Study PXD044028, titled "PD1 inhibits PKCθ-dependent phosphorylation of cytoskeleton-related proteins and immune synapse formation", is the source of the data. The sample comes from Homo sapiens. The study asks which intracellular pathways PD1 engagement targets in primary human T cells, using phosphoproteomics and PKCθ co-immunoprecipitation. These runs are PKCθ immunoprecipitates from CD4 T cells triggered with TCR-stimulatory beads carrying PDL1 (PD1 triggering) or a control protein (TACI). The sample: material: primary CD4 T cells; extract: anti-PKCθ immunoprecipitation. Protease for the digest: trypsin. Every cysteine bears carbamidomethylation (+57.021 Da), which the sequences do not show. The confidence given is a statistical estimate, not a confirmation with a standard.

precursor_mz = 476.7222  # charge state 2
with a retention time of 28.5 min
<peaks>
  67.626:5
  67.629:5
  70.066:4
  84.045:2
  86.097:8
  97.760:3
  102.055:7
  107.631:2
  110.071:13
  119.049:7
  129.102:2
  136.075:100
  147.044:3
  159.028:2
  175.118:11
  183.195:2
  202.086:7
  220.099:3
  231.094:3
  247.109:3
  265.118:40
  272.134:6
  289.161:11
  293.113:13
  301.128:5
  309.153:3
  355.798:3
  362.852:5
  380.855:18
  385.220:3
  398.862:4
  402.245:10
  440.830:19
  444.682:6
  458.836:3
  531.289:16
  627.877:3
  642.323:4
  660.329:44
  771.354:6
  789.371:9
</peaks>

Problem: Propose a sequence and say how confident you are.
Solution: YEETTGPR
Estimated confidence: confident

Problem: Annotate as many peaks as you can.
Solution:
| m/z | ion |
|---|---|
| 175.118 | y1 |
| 531.289 | y5 |
| 660.329 | y6 |
| 789.371 | y7 |
| 293.113 | b2 |
| 642.323 | y6-H2O |
| 771.354 | y7-H2O |
| 265.118 | a2 |
| 70.066 | immonium P |
| 84.045 | immonium E-H2O |
| 102.055 | immonium E |
| 136.075 | immonium Y |